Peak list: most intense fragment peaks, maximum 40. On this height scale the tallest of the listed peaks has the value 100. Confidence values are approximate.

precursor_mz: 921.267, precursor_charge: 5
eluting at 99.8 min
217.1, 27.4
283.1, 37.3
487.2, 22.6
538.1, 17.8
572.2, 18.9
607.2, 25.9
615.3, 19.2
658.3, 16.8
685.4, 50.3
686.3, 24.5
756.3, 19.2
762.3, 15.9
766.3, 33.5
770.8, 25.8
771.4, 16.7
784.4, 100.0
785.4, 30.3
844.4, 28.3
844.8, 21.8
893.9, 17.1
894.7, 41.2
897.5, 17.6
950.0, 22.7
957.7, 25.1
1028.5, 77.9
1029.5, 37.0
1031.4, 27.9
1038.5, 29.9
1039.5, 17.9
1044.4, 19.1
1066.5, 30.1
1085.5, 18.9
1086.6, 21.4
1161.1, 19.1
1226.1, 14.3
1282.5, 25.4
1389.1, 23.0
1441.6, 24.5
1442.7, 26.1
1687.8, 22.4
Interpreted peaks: 658.3 [y5], 1028.5 [y8], 607.2 [y9++], 1441.6 [y11], 770.8 [y12++], 1687.8 [y13], 844.4 [y13++], 893.9 [y14++], 1161.1 [y18++], 538.1 [b5], 685.4 [b6], 784.4 [b7], 1066.5 [b10], 766.3 [b7-H2O], 756.3 [a7], 1038.5 [a10], 1282.5 [y20++ or a12], 686.3 [b6 isotope], 785.4 [b7 isotope], 1029.5 [y8 isotope], 1442.7 [y11 isotope]
Best hit: LHTDAFVPGQPFELQFLVLENEYQVFVNNK(cam)PIC(cam)QFAHR
Certainty: 30%
Other candidates: LHTDAFVPGQPFELQFLVLENEYQVFVNNKPIC(cam)QFAH(cam)R (10%)

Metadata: Proteins were subjected to digestion with trypsin. The method of fragmentation was HCD. Fragment masses are of low resolution, good to about 0.5 m/z.